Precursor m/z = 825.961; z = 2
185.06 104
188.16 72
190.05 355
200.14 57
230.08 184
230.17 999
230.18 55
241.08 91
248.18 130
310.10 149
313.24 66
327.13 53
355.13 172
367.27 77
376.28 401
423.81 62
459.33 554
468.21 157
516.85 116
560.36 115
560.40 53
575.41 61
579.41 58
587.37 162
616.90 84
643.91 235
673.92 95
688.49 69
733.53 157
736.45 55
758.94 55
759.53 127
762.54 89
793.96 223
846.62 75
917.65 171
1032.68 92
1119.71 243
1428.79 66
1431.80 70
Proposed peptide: [Acetyl]-M[Oxidation]DNLSDALK[TMT6plex]K[TMT6plex]
Chance of being right: 99%
Modifications: acetylation on the N-terminus, oxidation on M1, a TMT 6/10/11-plex tag on K9 and a TMT 6/10/11-plex tag on K10
Cleavages seen: 9 of 9
Source protein: Rap1 GTPase-GDP dissociation stimulator 1 (Rap1gds1, A0A0G2K1D2)
Stretches of unproven order: none
Fragment ions:
376.28 → y1
733.53 → y2
846.62 → y3
917.65 → y4
1032.68 → y5
516.85 → y5 2+
1119.71 → y6
560.36 → y6 2+
616.90 → y7 2+
673.92 → y8 2+
190.05 → b1
241.08 → b2-CH4SO
355.13 → b3-CH4SO
468.21 → b4-CH4SO
793.96 → precursor-CH4SO 2+
230.17 → whole tag

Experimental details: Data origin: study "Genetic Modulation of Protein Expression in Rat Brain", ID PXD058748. The sample was sourced from Rattus norvegicus. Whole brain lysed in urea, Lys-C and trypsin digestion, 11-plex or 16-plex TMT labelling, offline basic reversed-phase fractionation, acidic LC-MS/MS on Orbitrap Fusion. Sample details: material: whole brain. The proteins were cleaved with trypsin. Fragmentation by HCD; spectra measured on Orbitrap Fusion.